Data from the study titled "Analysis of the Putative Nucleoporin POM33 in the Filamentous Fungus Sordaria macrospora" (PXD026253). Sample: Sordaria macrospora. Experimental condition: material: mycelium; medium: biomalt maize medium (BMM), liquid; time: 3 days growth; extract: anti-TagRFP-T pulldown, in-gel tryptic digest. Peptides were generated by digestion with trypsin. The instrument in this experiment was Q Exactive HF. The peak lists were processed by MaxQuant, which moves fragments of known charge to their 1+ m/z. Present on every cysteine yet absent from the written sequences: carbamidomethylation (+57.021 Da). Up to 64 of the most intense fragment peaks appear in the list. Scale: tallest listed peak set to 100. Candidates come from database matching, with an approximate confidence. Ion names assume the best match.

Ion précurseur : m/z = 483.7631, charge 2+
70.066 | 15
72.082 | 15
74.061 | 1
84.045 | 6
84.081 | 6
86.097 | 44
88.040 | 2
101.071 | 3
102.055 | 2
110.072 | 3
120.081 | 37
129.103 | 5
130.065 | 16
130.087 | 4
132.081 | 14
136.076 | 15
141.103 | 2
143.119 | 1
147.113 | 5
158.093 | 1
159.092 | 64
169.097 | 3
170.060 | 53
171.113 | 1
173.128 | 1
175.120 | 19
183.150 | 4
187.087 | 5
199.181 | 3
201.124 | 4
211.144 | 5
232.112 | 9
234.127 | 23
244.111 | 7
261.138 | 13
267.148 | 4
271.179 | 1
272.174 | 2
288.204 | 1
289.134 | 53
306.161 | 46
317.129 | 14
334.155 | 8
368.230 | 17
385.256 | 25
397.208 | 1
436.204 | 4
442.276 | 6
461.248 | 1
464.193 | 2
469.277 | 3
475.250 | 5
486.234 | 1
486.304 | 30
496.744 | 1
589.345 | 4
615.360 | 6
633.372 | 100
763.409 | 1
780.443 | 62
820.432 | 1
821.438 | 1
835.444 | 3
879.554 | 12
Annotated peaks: 70.066 -> Imm-P; 74.061 -> Imm-T; 86.097 -> Imm-L/I; 120.081 -> Imm-F; 158.093 -> y1-NH3; 159.092 -> Imm-W; 175.120 -> y1; 183.150 -> int. PL-CO; 211.144 -> int. PL; 271.179 -> y2-NH3; 288.204 -> y2; 306.161 -> a2; 334.155 -> b2; 368.230 -> y3-NH3; 385.256 -> y3; 469.277 -> y4-NH3; 475.250 -> prec-NH3^2+; 486.304 -> y4; 615.360 -> y5-H2O; 633.372 -> y5; 763.409 -> y6-NH3; 780.443 -> y6
Peptide candidates:
  WFFTPLR (99%)
Molecular formula: C50H67N11O9 | Error: -0.7 ppm | Bond coverage: 6 of 6 | Source protein: 60S ribosomal protein L27 (SMACR_02509, A0A8S8ZN93) | Protein positions: 128-134 | Species: Sordaria macrospora | Precursor neutral mass: 965.512 Da | Residues whose order the peaks leave open: none